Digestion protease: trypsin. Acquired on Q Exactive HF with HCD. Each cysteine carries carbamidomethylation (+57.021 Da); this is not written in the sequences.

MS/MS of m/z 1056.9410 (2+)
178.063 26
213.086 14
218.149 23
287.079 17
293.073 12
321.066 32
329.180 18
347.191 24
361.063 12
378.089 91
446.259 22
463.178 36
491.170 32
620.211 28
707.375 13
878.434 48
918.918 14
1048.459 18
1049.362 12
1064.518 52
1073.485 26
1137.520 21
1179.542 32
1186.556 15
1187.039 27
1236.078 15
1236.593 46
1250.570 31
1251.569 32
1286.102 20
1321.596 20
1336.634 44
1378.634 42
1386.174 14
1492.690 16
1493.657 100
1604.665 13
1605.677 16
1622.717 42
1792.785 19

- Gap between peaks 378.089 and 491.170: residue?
  The two peaks differ by 113.081; this matches leucine or isoleucine (L/I), residue mass 113.084.

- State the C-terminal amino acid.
  Lysine, i.e. K.

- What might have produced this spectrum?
  CCGLEN(deam)GAADWGNNFVEAK (prob. 99%)

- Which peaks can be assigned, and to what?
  {"y2": 218.15, "a2": 293.07, "b2": 321.07, "y3-H2O": 329.18, "y3": 347.19, "b3": 378.09, "y4": 446.26, "a4": 463.18, "b4": 491.17, "b5": 620.21, "y6": 707.38, "y8": 878.43, "b10": 1049.36, "y9": 1064.52, "y10": 1179.54, "y11": 1250.57, "y11+i": 1251.57, "y12": 1321.60, "y13": 1378.63, "y14": 1493.66, "y15-NH3": 1605.68, "y15": 1622.72, "y17": 1792.79}

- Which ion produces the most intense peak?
  For m/z 1493.657, the assignment is y14: the last 14 residues (NGAADWGNNFVEAK), charge 1+.

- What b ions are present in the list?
  b2, b3, b4, b5 and b10.

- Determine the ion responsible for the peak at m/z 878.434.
  That's y8 at m/z 878.434, in other words the last 8 residues (GNNFVEAK), charge 1+.

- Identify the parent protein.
  Tetraspanin-8 (Tspan8, Q8R3G9, Mus musculus), residues 151 to 169.